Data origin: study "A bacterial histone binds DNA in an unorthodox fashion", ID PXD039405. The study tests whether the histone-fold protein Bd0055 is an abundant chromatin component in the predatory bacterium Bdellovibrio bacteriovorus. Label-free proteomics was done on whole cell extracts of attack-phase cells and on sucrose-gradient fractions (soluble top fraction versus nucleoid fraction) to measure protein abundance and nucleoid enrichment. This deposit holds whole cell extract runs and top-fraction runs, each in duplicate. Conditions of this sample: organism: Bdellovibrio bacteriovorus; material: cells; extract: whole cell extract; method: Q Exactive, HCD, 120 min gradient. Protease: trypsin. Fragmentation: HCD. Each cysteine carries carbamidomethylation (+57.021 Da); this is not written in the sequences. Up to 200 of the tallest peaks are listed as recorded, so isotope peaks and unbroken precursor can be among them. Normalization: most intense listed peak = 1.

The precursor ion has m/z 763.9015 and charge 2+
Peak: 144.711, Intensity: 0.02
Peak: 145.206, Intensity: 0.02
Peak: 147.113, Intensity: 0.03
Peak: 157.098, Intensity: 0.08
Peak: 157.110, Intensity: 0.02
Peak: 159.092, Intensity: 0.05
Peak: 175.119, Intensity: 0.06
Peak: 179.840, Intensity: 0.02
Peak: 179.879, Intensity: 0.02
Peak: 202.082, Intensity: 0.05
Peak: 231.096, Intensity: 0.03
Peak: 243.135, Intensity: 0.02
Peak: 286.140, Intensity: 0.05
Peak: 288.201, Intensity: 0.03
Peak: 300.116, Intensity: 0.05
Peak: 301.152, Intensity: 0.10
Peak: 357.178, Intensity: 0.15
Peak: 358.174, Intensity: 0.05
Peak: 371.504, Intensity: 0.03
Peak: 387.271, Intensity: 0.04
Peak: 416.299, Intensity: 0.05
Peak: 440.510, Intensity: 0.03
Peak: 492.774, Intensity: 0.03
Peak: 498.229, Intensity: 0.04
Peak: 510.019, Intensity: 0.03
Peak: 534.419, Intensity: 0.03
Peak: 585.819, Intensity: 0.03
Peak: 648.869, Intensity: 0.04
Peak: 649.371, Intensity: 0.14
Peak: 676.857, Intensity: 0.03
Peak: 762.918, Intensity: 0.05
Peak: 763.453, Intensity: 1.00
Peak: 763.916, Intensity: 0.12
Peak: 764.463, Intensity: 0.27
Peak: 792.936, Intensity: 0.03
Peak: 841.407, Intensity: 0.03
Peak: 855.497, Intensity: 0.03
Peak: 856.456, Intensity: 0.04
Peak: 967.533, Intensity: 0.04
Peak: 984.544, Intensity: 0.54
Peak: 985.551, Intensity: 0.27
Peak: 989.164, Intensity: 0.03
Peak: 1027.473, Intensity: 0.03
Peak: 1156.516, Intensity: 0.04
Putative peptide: GVEAWPAVDADLRK
Probability correct: 90%
Next best: none found
Mods: none; Molecular formula: C68H107N19O21; Theoretical neutral mass: 1525.7889 Da; Matched intensity: 35%; Backbone bonds with an ion: 6 of 13; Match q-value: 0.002; Protein: ABC-type lipoprotein transporter, permease protein (lolC2, Q6MIJ1); Protein positions: 225-238; Taxon: Bdellovibrio bacteriovorus; Observed mass: 1525.788 Da
Identified fragments:
* 147.113 = y1
* 416.299 = y3
* 984.544 = y9
* 492.774 = y9(2+)
* 585.819 = y10(2+)
* 157.098 = b2
* 286.140 = b3
* 357.178 = b4
* 967.533 = y9-17
* 676.857 = y12-18(2+)
* 159.092 = Imm-W
* 985.551 = y9 13C